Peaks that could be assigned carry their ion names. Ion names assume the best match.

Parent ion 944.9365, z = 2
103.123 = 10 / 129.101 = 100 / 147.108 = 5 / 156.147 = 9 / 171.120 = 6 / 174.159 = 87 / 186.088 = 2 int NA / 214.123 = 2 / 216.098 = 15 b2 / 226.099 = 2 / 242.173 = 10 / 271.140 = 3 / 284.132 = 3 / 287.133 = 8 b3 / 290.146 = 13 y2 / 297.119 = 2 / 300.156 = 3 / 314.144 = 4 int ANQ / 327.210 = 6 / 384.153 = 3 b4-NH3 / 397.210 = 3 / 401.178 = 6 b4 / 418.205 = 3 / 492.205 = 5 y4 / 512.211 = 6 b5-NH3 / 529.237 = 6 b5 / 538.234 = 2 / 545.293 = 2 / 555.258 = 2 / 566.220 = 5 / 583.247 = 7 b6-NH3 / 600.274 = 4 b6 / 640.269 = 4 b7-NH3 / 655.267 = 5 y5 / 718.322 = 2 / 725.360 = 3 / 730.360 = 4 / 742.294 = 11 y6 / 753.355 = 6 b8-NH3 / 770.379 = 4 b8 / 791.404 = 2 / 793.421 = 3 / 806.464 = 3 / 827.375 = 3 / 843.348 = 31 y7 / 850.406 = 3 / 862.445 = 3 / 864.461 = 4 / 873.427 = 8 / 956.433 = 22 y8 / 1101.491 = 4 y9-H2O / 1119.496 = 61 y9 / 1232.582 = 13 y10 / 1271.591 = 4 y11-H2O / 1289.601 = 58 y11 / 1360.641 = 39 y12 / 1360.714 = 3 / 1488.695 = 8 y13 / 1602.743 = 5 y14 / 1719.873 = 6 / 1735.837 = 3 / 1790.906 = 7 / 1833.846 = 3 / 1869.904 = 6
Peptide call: TNANQAGIYITSYSDDR (prob. 0.99)
Modified residues: none
Molecular formula: C79H121N23O31
Precursor error: -0.8 ppm
Bonds covered: 13 of 16
Neutral mass: 1887.858 Da
Residues whose order the peaks leave open: T1-N2, S14-D15, D16-R17

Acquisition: Digest: trypsin.